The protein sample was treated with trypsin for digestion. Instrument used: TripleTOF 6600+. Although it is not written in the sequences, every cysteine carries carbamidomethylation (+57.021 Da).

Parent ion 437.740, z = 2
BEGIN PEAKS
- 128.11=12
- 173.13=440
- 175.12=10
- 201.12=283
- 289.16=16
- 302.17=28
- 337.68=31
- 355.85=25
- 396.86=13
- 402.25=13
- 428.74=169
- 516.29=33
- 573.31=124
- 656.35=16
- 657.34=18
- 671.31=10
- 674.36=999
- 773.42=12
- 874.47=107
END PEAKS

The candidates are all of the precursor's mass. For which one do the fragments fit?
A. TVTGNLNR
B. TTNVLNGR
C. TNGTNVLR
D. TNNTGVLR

The answer is A, TVTGNLNR. Tally of matched b and y ions: 10 for A, 2 for B, 2 for C and 2 for D.

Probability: 99%
Marked peaks: 674.36 (y6) | 173.13 (a2) | 201.12 (b2) | 428.74 (precursor-18(2+)) | 573.31 (y5) | 874.47 (precursor) | 516.29 (y4) | 337.68 (y6(2+)) | 302.17 (b3) | 657.34 (y6-17) | 656.35 (y6-18) | 289.16 (y2) | 402.25 (y3) | 773.42 (y7) | 175.12 (y1)